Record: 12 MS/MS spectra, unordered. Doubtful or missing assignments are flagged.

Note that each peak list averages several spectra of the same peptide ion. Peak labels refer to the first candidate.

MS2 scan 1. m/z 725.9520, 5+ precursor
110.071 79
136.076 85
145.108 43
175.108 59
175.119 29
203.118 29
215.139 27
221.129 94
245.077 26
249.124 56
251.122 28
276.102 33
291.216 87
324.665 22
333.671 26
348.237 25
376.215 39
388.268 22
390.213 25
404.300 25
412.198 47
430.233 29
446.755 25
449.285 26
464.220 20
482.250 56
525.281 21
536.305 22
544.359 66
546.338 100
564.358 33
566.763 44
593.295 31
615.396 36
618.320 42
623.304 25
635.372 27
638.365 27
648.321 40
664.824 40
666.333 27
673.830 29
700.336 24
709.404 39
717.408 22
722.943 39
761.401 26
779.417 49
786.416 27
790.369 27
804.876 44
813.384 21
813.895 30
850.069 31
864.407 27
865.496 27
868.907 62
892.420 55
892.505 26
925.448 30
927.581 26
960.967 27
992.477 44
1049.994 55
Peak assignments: y1+ = 175.119 | y5+ = 618.320 | y7+ = 790.369 | y8++ = 464.220 | y16++ = 892.420 | y18++ = 992.477 | y19++ = 1049.994 | y19+++ = 700.336 | b3+ = 482.250 | b5+ = 666.333 | b5++ = 333.671 | b6+ = 779.417 | b6++ = 390.213 | b7+ = 892.505 | b7++ = 446.755 | b5-H2O+ = 648.321 | b5-H2O++ = 324.665 | b6-H2O+ = 761.401 | imm(H) = 110.071 | tag ion = 145.108
Interpretation: [+144.1021]-EHAPSIIFMDEIDSIGSQRIEGEHGDSEVQR
Probability: 0.90
Not ruled out: none close
Formula: C150[13C]3H241N44[15N]O55S | Explained intensity: 30% | Bonds covered: 11 of 30

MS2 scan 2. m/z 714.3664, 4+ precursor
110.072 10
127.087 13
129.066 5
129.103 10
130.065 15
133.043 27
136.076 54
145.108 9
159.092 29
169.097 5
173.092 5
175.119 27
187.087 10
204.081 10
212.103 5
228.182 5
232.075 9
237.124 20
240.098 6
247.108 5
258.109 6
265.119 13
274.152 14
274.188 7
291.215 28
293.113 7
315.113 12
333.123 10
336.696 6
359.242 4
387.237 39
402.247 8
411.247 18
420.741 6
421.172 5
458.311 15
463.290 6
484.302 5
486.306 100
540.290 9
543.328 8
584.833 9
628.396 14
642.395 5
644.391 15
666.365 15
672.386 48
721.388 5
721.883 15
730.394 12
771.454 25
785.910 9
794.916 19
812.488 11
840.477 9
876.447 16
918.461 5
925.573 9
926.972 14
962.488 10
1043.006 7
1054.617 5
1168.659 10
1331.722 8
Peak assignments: y1+ = 175.119 | y2+ = 274.188 | y3+ = 411.247 | y4+ = 540.290 | y5+ = 812.488 | y6+ = 925.573 | y6++ = 463.290 | y7+ = 1054.617 | y8+ = 1168.659 | y8++ = 584.833 | y9+ = 1331.722 | y9++ = 666.365 | y10++ = 730.394 | y11++ = 794.916 | y12++ = 876.447 | y13++ = 926.972 | y14++ = 962.488 | b1+ = 274.152 | b2+ = 387.237 | b3+ = 486.306 | b4+ = 672.386 | b5+ = 771.454 | y10-H2O++ = 721.388 | y10-NH3++ = 721.883 | y11-H2O++ = 785.910 | y13-NH3++ = 918.461 | a2+ = 359.242 | a3+ = 458.311 | a4+ = 644.391 | int AT = 173.092 | int C[+57.0215]A-CO = 204.081 | int C[+57.0215]A = 232.075 | int TY-CO = 237.124 | int EQ-H2O = 240.098 | int TY-H2O = 247.108 | int EQ = 258.109 | int TY = 265.119 | int YE = 293.113 | int C[+57.0215]AT-H2O = 315.113 | int C[+57.0215]AT = 333.123 | int K[+144.1021]E = 402.247 | int YEQ = 421.172 | imm(H) = 110.072 | imm(C(cam)) = 133.043 | imm(Y) = 136.076 | imm(W) = 159.092 | tag ion = 145.108
Interpretation: [+144.1021]-ELVWVC[+57.0215]ATYEQYNEIK[+144.1021]EHVR
Probability: 0.99
Not ruled out: none close
Formula: C123[13C]6H196N32[15N]2O37S | Explained intensity: 83% | Bonds covered: 19 of 19

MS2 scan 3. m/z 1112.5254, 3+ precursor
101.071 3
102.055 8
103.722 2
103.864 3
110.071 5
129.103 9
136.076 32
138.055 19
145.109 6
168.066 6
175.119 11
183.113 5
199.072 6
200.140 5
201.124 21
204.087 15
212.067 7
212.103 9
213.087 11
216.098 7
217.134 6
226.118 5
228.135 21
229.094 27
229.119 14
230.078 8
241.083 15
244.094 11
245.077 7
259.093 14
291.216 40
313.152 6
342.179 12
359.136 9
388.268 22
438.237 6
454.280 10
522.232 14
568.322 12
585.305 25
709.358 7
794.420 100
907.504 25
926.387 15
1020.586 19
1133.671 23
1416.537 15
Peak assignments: y1+ = 291.216 | y2+ = 454.280 | y3+ = 568.322 | y5+ = 794.420 | y6+ = 907.504 | y7+ = 1020.586 | y8+ = 1133.671 | b3+ = 522.232 | b7+ = 926.387 | b11+ = 1416.537 | int NI-CO = 200.140 | int DP = 213.087 | int EN-CO = 216.098 | int NI = 228.135 | int NN = 229.094 | int DN = 230.078 | int EN = 244.094 | int NNI = 342.179 | imm(E) = 102.055 | imm(Y) = 136.076 | tag ion = 145.109
Interpretation: [+144.1021]-FDDSTTDNNM[+15.9949]DPFSNNNIIILPENYK[+144.1021]
Probability: 0.90
Not ruled out: none close
Formula: C139[13C]6H219N35[15N]2O51S | Explained intensity: 62% | Bonds covered: 10 of 25

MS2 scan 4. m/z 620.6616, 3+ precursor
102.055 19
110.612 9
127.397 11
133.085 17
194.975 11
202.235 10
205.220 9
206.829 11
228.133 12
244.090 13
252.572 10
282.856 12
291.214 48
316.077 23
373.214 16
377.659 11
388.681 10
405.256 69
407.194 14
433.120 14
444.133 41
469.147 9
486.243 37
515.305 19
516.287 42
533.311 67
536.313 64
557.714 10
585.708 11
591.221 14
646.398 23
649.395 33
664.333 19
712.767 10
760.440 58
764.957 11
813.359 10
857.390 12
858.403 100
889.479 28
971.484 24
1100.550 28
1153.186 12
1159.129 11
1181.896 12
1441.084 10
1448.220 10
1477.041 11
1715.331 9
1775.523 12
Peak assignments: y1+ = 291.214 | y2+ = 405.256 | y3+ = 533.311 | y4+ = 646.398 | y5+ = 760.440 | y6+ = 889.479 | b2+ = 373.214 | b6+ = 858.403 | b7+ = 971.484 | y3-H2O+ = 515.305 | y3-NH3+ = 516.287 | int NL = 228.133 | int NE = 244.090 | imm(E) = 102.055
Interpretation: [+144.1021]-DIQNENLENLQNK[+144.1021]
Probability: 0.99
Not ruled out: none close
Formula: C72[13C]6H130N22[15N]2O28 | Explained intensity: 49% | Bonds covered: 8 of 12

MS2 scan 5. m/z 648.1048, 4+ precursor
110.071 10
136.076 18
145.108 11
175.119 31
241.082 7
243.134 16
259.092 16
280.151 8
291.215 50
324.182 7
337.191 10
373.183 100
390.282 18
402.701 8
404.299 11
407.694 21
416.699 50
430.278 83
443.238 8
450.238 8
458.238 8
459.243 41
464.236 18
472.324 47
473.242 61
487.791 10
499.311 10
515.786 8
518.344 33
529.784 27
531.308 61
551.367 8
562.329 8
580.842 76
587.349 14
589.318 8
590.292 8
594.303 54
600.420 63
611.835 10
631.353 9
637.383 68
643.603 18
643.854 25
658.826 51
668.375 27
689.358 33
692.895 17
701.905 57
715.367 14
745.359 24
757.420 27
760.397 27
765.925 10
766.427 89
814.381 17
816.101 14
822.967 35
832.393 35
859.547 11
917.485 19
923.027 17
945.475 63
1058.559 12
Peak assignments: y1+ = 175.119 | y4+ = 472.324 | y5+ = 587.349 | y6+ = 859.547 | y6++ = 430.278 | y7++ = 487.791 | y8++ = 531.308 | y9++ = 580.842 | y10++ = 637.383 | y11++ = 701.905 | y12++ = 766.427 | y13++ = 822.967 | y15++ = 923.027 | b3++ = 280.151 | b5+ = 745.359 | b5++ = 373.183 | b6+ = 832.393 | b6++ = 416.699 | b7+ = 945.475 | b7++ = 473.242 | b8+ = 1058.559 | b8++ = 529.784 | b9++ = 594.303 | b10++ = 658.826 | b11++ = 715.367 | y11-H2O++ = 692.895 | y12-H2O++ = 757.420 | b6-H2O+ = 814.381 | b6-H2O++ = 407.694 | b7-H2O++ = 464.236 | a7+ = 917.485 | precursor-H2O++++ = 643.603 | precursor-NH3++++ = 643.854 | int EE-H2O = 241.082 | int IE = 243.134 | int EE = 259.092 | int SDK[+144.1021]D = 590.292 | tag ion = 145.108
Interpretation: [+144.1021]-EREADSLIEELVSDK[+144.1021]DAIIR
Probability: 0.99
Not ruled out: none close
Formula: C105[13C]6H189N29[15N]2O39 | Explained intensity: 74% | Bonds covered: 14 of 19

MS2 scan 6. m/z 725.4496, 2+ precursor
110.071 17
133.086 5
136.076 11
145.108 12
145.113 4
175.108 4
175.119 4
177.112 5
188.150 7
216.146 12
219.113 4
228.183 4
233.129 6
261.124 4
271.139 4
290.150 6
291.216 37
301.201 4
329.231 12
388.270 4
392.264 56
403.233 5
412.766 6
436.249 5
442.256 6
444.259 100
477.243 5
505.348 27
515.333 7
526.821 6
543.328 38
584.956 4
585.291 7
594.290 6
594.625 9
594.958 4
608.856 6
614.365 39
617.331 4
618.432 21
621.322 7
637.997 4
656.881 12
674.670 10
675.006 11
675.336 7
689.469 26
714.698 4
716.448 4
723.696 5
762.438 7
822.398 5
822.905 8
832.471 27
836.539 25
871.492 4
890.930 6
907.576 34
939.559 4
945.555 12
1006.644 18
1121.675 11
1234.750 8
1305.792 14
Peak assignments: y1+ = 291.216 | y2+ = 392.264 | y3+ = 505.348 | y4+ = 618.432 | y5+ = 689.469 | y6+ = 836.539 | y7+ = 907.576 | y8+ = 1006.644 | y9+ = 1121.675 | y10+ = 1234.750 | b1+ = 216.146 | b2+ = 329.231 | b3+ = 444.259 | b4+ = 543.328 | b5+ = 614.365 | b7+ = 832.471 | b8+ = 945.555 | a1+ = 188.150 | a4+ = 515.333 | precursor-H2O++ = 716.448 | int AF = 219.113 | int AFA = 290.150 | int AFAL = 403.233 | tag ion = 145.108
Interpretation: [+144.1021]-ALDVAFALITK[+144.1021]
Probability: 0.99
Not ruled out: none close
Formula: C63[13C]6H116N14[15N]2O17 | Explained intensity: 69% | Bonds covered: 10 of 10

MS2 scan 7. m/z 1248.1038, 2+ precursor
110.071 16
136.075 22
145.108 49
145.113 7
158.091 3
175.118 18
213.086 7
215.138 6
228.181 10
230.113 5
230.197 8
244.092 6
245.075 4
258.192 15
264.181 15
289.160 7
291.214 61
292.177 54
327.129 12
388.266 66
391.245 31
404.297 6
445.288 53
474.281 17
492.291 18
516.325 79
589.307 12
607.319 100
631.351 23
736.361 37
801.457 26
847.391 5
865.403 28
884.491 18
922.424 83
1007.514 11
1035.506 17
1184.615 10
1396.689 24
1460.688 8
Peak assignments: y1+ = 291.214 | y2+ = 388.266 | y3+ = 445.288 | y4+ = 516.325 | y5+ = 631.351 | y7+ = 801.457 | y12+ = 1460.688 | b1+ = 292.177 | b2+ = 391.245 | b3+ = 492.291 | b4+ = 607.319 | b5+ = 736.361 | b6+ = 865.403 | b7+ = 922.424 | b8+ = 1035.506 | y8-CH4SO+ = 884.491 | y10-CH4SO+ = 1184.615 | y12-CH4SO+ = 1396.689 | b3-H2O+ = 474.281 | b4-H2O+ = 589.307 | b6-H2O+ = 847.391 | a1+ = 264.181 | a8+ = 1007.514 | int PD = 213.086 | int DAG = 244.092 | int DE = 245.075 | int PDN = 327.129 | tag ion = 145.108
Interpretation: [+144.1021]-FVTDEEGIPDNWM[+15.9949]GLDAGPK[+144.1021]
Probability: 0.70
Not ruled out: [+144.1021]-FVTDEEGIPDNW[+15.9949]MGLDAGPK[+144.1021] 0.30
Positional isomers that this scan does not fully resolve.
Source protein: Phosphoglycerate kinase (PGK, P27362)

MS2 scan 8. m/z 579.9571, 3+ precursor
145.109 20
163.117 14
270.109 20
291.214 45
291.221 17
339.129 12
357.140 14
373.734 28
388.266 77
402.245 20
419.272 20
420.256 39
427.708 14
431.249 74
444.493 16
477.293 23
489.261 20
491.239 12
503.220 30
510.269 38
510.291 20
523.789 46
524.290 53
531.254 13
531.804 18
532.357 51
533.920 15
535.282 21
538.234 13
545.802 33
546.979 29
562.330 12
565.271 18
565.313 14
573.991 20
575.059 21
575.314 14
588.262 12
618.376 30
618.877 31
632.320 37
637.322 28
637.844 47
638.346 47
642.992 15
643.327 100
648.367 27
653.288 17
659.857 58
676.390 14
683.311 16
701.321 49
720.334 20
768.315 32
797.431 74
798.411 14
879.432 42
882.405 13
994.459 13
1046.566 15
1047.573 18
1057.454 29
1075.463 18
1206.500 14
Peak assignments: y1+ = 291.214 | y2+ = 419.272 | y3+ = 532.357 | y8++ = 510.269 | b3+ = 531.254 | b9+ = 1075.463 | b10+ = 1206.500 | y2-NH3+ = 402.245 | b5-H2O+ = 701.321 | b9-H2O+ = 1057.454 | tag ion = 145.109
Interpretation: [+144.1021]-EQETSPGDSMLQK[+144.1021]
Probability: 0.99
Not ruled out: none close
Formula: C66[13C]6H120N18[15N]2O27S | Explained intensity: 18% | Bonds covered: 6 of 12

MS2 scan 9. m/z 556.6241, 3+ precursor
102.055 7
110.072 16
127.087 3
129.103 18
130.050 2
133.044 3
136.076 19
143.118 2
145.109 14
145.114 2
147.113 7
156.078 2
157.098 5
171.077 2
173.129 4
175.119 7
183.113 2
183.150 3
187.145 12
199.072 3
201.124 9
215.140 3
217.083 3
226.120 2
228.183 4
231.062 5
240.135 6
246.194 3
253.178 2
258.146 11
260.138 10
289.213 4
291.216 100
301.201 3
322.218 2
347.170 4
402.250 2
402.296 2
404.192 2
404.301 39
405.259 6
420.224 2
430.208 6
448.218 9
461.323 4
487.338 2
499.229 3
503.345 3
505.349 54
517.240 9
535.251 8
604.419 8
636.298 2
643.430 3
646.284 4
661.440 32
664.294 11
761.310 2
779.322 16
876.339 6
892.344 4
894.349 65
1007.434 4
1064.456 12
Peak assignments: y1+ = 291.216 | y2+ = 404.301 | y3+ = 505.349 | y3++ = 253.178 | y4+ = 604.419 | y5+ = 661.440 | b1+ = 260.138 | b2+ = 347.170 | b3+ = 448.218 | b4+ = 535.251 | b5+ = 664.294 | b6+ = 779.322 | b7+ = 894.349 | b8+ = 1007.434 | b9+ = 1064.456 | y3-H2O+ = 487.338 | y5-H2O+ = 643.430 | y5-H2O++ = 322.218 | b3-H2O+ = 430.208 | b4-H2O+ = 517.240 | b5-H2O+ = 646.284 | b6-H2O+ = 761.310 | b7-H2O+ = 876.339 | a3+ = 420.224 | a5+ = 636.298 | int GV-CO = 129.103 | int GV = 157.098 | int VT-CO = 173.129 | int VT-H2O = 183.113 | int TI-CO = 187.145 | int SE-H2O = 199.072 | int VT = 201.124 | int TI = 215.140 | int SE = 217.083 | int DD = 231.062 | int GVT-H2O = 240.135 | int GVT = 258.146 | imm(E) = 102.055 | tag ion = 145.109
Interpretation: [+144.1021]-DSTSEDDIGVTIK[+144.1021]
Probability: 0.99
Not ruled out: none close
Formula: C64[13C]6H118N16[15N]2O28 | Explained intensity: 82% | Bonds covered: 12 of 12 | Source protein: Proliferating cell nuclear antigen 1 (PCNA1, P61074)

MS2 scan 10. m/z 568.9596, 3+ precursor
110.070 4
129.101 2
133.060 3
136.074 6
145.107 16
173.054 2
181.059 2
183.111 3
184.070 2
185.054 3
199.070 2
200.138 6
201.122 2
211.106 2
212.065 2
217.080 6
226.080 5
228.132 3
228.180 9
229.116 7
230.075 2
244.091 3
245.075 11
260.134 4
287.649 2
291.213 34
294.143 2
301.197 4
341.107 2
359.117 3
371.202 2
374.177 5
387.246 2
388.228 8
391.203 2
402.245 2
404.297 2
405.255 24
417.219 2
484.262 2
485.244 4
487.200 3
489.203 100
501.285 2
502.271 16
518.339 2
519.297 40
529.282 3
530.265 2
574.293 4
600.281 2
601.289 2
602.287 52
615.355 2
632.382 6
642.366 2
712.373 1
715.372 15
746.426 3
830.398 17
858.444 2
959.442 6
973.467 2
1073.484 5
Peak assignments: y1+ = 291.213 | y2+ = 405.255 | y3+ = 519.297 | y4+ = 632.382 | y5+ = 746.426 | b1+ = 260.134 | b2+ = 374.177 | b3+ = 489.203 | b4+ = 602.287 | b5+ = 715.372 | b6+ = 830.398 | b7+ = 959.442 | b8+ = 1073.484 | y2-H2O+ = 387.246 | y2-NH3+ = 388.228 | y3-H2O+ = 501.285 | y3-NH3+ = 502.271 | y4-NH3+ = 615.355 | y6-NH3+ = 858.444 | y7-NH3+ = 973.467 | a4+ = 574.293 | int NI-CO = 200.138 | int DI-CO = 201.122 | int DE-CO = 217.080 | int EN-H2O = 226.080 | int NI = 228.132 | int DI = 229.116 | int ND = 230.075 | int EN = 244.091 | int DE = 245.075 | int DEN-H2O = 341.107 | int DEN = 359.117 | tag ion = 145.107
Interpretation: [+144.1021]-DNDIIDENINNK[+144.1021]
Probability: 0.99
Not ruled out: none close
Formula: C65[13C]6H117N19[15N]2O27 | Explained intensity: 83% | Bonds covered: 11 of 11

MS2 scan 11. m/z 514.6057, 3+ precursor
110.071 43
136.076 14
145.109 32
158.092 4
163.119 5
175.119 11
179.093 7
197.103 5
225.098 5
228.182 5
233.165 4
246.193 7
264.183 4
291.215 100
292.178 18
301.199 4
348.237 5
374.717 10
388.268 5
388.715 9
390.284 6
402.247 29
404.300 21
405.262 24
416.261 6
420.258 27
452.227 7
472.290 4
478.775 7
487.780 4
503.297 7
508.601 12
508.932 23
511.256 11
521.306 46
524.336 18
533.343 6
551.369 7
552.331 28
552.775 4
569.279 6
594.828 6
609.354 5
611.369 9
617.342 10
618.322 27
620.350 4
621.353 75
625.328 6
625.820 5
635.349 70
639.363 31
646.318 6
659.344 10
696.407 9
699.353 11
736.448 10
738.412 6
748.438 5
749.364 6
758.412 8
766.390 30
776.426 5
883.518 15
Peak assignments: y1+ = 291.215 | y2+ = 420.258 | y3+ = 521.306 | y4+ = 635.349 | y5+ = 766.390 | y6++ = 452.227 | y8++ = 569.279 | y9++ = 625.820 | b1+ = 292.178 | b2+ = 405.262 | b3+ = 552.331 | b4+ = 639.363 | b5+ = 776.426 | b5++ = 388.715 | b7++ = 511.256 | y2-H2O+ = 402.247 | y3-H2O+ = 503.297 | y4-H2O+ = 617.342 | y4-NH3+ = 618.322 | y5-NH3+ = 749.364 | b4-H2O+ = 621.353 | b5-H2O+ = 758.412 | b8-H2O++ = 552.775 | a1+ = 264.183 | a3+ = 524.336 | a4+ = 611.369 | a5+ = 748.438 | precursor-H2O+++ = 508.601 | precursor-NH3+++ = 508.932 | int SH-CO = 197.103 | int SH = 225.098 | imm(H) = 110.071 | tag ion = 145.109
Interpretation: [+144.1021]-FLFSHMNTEK[+144.1021]
Probability: 0.99
Not ruled out: none close
Formula: C65[13C]6H108N16[15N]2O18S | Explained intensity: 76% | Bonds covered: 9 of 9

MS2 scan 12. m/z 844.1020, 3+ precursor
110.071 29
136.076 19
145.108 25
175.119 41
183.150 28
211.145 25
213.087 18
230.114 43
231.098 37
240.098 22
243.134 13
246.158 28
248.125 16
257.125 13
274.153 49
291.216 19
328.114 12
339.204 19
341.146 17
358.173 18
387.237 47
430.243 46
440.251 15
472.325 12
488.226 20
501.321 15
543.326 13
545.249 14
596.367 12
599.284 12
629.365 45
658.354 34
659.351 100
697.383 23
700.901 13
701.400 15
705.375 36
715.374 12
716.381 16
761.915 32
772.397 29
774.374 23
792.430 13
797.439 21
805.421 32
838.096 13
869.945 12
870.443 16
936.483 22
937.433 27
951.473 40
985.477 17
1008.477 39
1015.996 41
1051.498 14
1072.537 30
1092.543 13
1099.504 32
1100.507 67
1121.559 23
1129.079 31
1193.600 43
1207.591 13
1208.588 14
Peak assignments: y1+ = 175.119 | y5+ = 659.351 | y6+ = 774.374 | y7+ = 937.433 | y9+ = 1121.559 | y10++ = 697.383 | y12++ = 805.421 | y13++ = 869.945 | y14++ = 951.473 | y15++ = 1015.996 | y16++ = 1072.537 | y17++ = 1129.079 | b1+ = 274.153 | b2+ = 387.237 | b4+ = 629.365 | b5+ = 792.430 | b9++ = 705.375 | b10++ = 761.915 | b11++ = 797.439 | b13++ = 936.483 | a1+ = 246.158 | a3+ = 472.325 | precursor-H2O+++ = 838.096 | int LE = 243.134 | imm(Y) = 136.076 | tag ion = 145.108 | y13++ isotope = 870.443
Interpretation: [+144.1021]-ELLEYESEK[+144.1021]LAYDQLNER
Probability: 0.99
Not ruled out: none close
Formula: C106[13C]6H176N26[15N]2O38 | Explained intensity: 49% | Bonds covered: 13 of 17

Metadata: Organism: Plasmodium falciparum. The spectra were recorded with HCD fragmentation.